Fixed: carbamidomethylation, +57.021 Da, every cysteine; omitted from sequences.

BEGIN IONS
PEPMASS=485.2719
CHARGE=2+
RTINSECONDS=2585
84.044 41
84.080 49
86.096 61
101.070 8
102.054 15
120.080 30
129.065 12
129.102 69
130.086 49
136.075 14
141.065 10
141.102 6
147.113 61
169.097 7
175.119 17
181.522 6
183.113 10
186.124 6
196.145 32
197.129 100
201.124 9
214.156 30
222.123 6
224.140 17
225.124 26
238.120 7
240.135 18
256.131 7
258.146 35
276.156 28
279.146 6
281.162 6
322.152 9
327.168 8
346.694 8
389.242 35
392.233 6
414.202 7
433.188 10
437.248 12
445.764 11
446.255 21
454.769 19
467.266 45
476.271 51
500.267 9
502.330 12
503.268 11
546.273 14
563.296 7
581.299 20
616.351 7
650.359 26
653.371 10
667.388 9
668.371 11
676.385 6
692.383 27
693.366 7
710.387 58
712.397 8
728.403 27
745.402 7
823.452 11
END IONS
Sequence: QLPLDDLR (55%)
Observed mass: 968.529 Da
Identified fragments: 84.044 (immonium Q-NH3), 86.096 (immonium L/I), 101.070 (a1), 175.119 (y1), 214.156 (a2), 224.140 (b2-H2O), 225.124 (b2-NH3), 476.271 (precursor-H2O++), 710.387 (y6-H2O), 728.403 (y6), 823.452 (y7-H2O)

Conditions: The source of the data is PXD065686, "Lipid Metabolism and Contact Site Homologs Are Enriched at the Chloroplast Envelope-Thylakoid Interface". The specimen is from Lathyrus oleraceus. Protein digestion was performed with trypsin. The experiment used Orbitrap Eclipse as its mass spectrometer.